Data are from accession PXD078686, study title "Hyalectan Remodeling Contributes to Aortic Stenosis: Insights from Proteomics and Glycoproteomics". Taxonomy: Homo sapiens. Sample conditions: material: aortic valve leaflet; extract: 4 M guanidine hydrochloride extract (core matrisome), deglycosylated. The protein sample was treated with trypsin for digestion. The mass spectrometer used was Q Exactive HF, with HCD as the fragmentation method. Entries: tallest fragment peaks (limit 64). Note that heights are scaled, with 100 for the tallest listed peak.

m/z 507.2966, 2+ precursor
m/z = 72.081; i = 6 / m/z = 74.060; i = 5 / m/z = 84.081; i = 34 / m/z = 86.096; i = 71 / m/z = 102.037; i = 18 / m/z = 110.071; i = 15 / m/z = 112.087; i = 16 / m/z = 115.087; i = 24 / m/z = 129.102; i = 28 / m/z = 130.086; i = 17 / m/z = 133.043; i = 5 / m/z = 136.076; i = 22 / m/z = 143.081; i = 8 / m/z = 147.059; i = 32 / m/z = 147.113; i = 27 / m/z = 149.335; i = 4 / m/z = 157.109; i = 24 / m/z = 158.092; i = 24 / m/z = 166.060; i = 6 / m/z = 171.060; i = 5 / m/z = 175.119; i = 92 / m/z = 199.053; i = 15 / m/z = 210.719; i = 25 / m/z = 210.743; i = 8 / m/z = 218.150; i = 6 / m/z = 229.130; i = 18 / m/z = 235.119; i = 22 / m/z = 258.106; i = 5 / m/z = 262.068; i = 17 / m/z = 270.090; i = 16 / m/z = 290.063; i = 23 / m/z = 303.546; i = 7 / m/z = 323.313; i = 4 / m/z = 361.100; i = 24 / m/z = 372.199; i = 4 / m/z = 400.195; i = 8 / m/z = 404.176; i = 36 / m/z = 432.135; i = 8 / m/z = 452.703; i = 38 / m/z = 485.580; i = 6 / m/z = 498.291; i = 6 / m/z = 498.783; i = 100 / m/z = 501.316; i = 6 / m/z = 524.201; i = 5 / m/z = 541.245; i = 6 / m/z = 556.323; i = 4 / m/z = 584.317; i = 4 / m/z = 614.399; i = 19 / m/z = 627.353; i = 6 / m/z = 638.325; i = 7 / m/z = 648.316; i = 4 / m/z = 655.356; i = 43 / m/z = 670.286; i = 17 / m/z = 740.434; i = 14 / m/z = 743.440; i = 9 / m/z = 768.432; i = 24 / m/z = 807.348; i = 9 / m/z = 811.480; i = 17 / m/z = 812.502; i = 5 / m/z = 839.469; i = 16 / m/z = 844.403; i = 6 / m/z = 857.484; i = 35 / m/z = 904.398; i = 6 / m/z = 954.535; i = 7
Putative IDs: {"RNELAALAR": 0.99}
Chemical formula: C42H76N16O13 | Monoisotopic mass: 1012.5778 Da | Matched intensity: 51% | Backbone bonds with an ion: 8 of 8 | From protein: Podocan (PODN, Q7Z5L7) | Taxon: Homo sapiens | Neutral mass: 1012.579 Da
Fragment annotation:
175.119	y1
501.316	y5
614.399	y6
743.440	y7
857.484	y8
400.195	b3
584.317	b5
655.356	b6
768.432	b7
839.469	b8
157.109	y1-H2O
158.092	y1-NH3
229.130	y2-NH3
638.325	b6-NH3
372.199	a3
556.323	a5
627.353	a6
811.480	a8
498.291	parent-H2O++
498.783	parent-NH3++
115.087	internal-AA-CO
143.081	internal-AA
86.096	immonium L/I
112.087	immonium R-NH3